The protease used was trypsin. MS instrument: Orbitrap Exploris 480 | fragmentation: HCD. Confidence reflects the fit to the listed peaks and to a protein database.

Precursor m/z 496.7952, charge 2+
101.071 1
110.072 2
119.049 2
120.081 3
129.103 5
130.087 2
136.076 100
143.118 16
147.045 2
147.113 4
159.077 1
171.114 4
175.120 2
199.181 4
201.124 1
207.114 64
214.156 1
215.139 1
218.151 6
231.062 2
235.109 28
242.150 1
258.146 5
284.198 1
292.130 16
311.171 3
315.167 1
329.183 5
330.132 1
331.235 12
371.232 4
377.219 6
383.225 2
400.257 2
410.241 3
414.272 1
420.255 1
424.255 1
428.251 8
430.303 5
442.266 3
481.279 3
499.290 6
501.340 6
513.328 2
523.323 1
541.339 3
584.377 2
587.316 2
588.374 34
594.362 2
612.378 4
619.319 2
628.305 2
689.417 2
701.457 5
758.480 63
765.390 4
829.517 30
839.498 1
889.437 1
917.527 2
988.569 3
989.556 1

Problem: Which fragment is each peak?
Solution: 147.11: y1, 218.15: y2, 331.24: y3, 430.30: y4, 501.34: y5, 588.37: y6, 701.46: y7, 758.48: y8, 829.52: y9, 235.11: b2, 292.13: b3, 129.10: y1-H2O, 130.09: y1-NH3, 201.12: y2-NH3, 371.23: y8-NH3^2, 207.11: a2, 143.12: int(GI-CO), 159.08: int(SA), 171.11: int(GI), 242.15: int(AGI), 258.15: int(GIS), 284.20: int(AVL), 329.18: int(AGIS), 136.08: immonium Y

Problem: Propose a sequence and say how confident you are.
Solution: YAGISAVLAK
How sure: 99%